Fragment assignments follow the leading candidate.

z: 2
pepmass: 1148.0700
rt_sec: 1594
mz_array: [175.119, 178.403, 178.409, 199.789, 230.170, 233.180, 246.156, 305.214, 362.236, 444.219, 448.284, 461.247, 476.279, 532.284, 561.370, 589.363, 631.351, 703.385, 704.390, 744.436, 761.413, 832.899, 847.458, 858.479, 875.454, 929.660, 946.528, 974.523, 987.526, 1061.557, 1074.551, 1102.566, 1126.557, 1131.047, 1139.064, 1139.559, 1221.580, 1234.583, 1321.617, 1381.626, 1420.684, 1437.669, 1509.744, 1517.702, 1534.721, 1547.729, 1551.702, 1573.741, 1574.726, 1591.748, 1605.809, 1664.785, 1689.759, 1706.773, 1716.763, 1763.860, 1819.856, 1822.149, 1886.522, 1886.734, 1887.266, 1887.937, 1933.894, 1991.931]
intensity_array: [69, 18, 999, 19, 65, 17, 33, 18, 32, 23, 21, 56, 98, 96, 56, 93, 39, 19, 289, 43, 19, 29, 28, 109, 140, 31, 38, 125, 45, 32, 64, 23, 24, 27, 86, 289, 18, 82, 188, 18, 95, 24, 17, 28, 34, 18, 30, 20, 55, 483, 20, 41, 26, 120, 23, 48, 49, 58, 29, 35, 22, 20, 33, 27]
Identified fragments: y1 (175.119), y2 (246.156), intact tag (305.214), b1 (362.236), y4-NH3 (444.219), a2 (448.284), y4 (461.247), b2 (476.279), y5 (532.284), a3 (561.370), b3 (589.363), y6 (631.351), b4 (704.390), y7 (744.436), b5 (761.413), a6 (847.458), y8 (858.479), b6 (875.454), a7 (946.528), b7 (974.523), y9 (987.526), b8 (1061.557), y10 (1074.551), parent-H2O++ (1139.064), parent-NH3++ (1139.559), b9 (1221.580), y11 (1234.583), y12 (1321.617), y13 (1420.684), b11 (1437.669), y14-NH3 (1517.702), y14 (1534.721), b12 (1551.702), y15-H2O (1573.741), y15-NH3 (1574.726), y15 (1591.748), b13 (1664.785), y16-NH3 (1689.759), y16 (1706.773), b14 (1763.860), y17 (1819.856), y18 (1933.894)
First choice: (tmtpro)-GNIDGNVSC(cam)SENLVANTAR 99%
Mods: a TMTpro tag on the N-terminus and carbamidomethylation on C9
Monoisotopic mass: 2294.1246 Da
Explained intensity: 68%
Bond coverage: 17 of 18
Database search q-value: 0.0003
Protein: PHD finger protein 3 (PHF3, Q92576)
Neutral mass: 2294.125 Da

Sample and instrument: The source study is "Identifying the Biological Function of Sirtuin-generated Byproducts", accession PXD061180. organism=Homo sapiens. Conditions of this sample: strain: HCT116; material: cell lysate; extract: soluble fraction after 48-58 °C heat gradient; multiplexed treatments: water control, O-acetyl-ADP-ribose, ADP-ribose, nicotinamide, NAD, AMP (1 mM each). The digestion used trypsin. The instrument in this experiment was Orbitrap Fusion Lumos; ions were fragmented by HCD.